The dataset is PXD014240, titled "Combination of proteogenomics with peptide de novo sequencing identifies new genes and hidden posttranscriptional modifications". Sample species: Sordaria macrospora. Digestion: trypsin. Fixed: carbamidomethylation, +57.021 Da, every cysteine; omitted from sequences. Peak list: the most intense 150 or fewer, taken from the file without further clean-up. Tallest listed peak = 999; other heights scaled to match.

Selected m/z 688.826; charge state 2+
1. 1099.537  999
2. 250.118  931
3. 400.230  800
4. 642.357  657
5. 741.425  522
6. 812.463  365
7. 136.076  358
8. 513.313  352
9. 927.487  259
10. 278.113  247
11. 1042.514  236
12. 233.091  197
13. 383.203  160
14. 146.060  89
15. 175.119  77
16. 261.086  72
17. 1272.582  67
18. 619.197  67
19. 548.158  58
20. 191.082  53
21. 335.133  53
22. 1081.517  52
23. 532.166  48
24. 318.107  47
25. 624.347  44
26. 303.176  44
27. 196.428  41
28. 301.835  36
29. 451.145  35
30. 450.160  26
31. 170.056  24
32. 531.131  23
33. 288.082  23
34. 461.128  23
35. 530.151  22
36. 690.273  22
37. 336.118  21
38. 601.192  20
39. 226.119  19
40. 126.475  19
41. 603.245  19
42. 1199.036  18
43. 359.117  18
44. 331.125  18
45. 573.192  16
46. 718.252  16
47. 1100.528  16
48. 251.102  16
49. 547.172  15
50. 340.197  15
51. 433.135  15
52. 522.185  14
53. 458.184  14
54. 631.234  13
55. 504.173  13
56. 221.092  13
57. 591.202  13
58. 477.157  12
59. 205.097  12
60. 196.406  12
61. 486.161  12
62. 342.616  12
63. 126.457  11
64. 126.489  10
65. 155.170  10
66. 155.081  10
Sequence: NYGDDAVEIPGAR
Confidence: 0.99
Alternatives: none in contention
PTMs: none
Elemental formula: C58H89N17O22
Calculated mass: 1375.6368 Da
Bond coverage: 10 of 12
Taxon: Sordaria macrospora
Precursor neutral mass: 1375.637 Da
Peak assignments: y1 (175.119); y3 (303.176); y4 (400.230); y5 (513.313); y6 (642.357); y7 (741.425); y8 (812.463); y9 (927.487); y10 (1042.514); y11 (1099.537); b2 (278.113); b3 (335.133); b4 (450.160); y4-NH3 (383.203); y6-H2O (624.347); y11-H2O (1081.517); b2-NH3 (261.086); b3-NH3 (318.107); b4-NH3 (433.135); b5-H2O (547.172); b5-NH3 (548.158); b6-NH3 (619.197); a2 (250.118); PG internal (155.081); YG internal (221.092); PGA internal (226.119); GDD internal (288.082); YGD internal (336.118); GDDA internal (359.117); YGDD internal (451.145); imm(Y) (136.076)